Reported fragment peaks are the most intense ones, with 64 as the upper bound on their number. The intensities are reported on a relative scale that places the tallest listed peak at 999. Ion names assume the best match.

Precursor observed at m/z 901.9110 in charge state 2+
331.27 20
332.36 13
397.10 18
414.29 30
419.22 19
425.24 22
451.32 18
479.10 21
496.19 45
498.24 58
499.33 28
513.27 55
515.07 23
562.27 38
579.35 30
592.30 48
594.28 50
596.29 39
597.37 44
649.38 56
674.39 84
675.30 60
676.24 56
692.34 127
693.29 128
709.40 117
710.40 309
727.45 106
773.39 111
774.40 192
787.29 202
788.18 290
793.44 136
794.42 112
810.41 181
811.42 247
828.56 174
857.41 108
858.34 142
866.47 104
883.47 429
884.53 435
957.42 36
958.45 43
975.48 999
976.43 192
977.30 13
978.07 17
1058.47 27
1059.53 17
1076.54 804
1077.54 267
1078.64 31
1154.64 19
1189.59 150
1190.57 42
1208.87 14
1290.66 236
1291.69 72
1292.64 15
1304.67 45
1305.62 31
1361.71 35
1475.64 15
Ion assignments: 562.27 = y4; 649.38 = y5 +S; 975.48 = y8 +PND; 1076.54 = y9 +T; 1189.59 = y10 +L; 1290.66 = y11 +T; 1361.71 = y12 +A; 513.27 = b5; 727.45 = b7 +TL; 828.56 = b8 +T; 1154.64 = b11 +PND; 957.42 = y8-H2O; 958.45 = y8-NH3; 1058.47 = y9-H2O; 425.24 = b4-NH3; 496.19 = b5-NH3; 596.29 = b6-H2O; 597.37 = b6-NH3; 709.40 = b7-H2O; 710.40 = b7-NH3; 810.41 = b8-H2O; 811.42 = b8-NH3; 414.29 = a4; 976.43 = y8 13C; 1077.54 = y9 13C; 1190.57 = y10 13C; 1291.69 = y11 13C
Ranking:
1) VNNNATLTPNDSND[Carbamidomethyl]EK (prob. 40%)
2) VNNNATLTPNDSNDE[Carbamidomethyl]K (prob. 30%)
Measured neutral mass: 1801.807 Da

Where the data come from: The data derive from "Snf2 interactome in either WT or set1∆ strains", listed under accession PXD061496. Organism(s): Saccharomyces cerevisiae. Experimental condition: material: Snf2-GFP affinity purification; extract: GFP nanobody pull-down, in-gel trypsin digest. Cleaved with trypsin. Instrument | Orbitrap Fusion. Fragments were measured at unit resolution, so match them within 0.5 m/z.